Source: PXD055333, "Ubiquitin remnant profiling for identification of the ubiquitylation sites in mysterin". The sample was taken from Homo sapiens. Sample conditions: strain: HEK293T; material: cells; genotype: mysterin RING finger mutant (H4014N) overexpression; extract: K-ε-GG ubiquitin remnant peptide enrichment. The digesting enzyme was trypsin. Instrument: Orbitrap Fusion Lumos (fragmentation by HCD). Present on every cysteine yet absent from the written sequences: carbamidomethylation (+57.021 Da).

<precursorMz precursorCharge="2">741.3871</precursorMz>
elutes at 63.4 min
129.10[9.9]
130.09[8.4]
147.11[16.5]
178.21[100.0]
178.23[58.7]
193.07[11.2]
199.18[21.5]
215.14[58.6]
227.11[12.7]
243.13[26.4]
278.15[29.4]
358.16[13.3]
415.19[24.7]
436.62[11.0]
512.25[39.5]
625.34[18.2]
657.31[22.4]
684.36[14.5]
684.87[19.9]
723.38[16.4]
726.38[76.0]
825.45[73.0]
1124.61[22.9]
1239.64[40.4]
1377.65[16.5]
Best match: LEDGK[+114.0429]VTISFMK - 99%
Calculated mass: 1480.7596 Da | Share of listed intensity explained: 63% | Bonds covered: 8 of 11 | Protein: Serine/threonine-protein phosphatase 5 (PPP5C, P53041) | Position in protein: 181-192 | Neutral mass: 1480.760 Da
Peak annotations:
129.10 y1-H2O
130.09 y1-NH3
147.11 y1
215.14 a2
243.13 b2
278.15 y2
358.16 b3
415.19 int DGK[+114.0429]
512.25 y4
625.34 y5
657.31 b5
726.38 y6
825.45 y7
1124.61 y9
1239.64 y10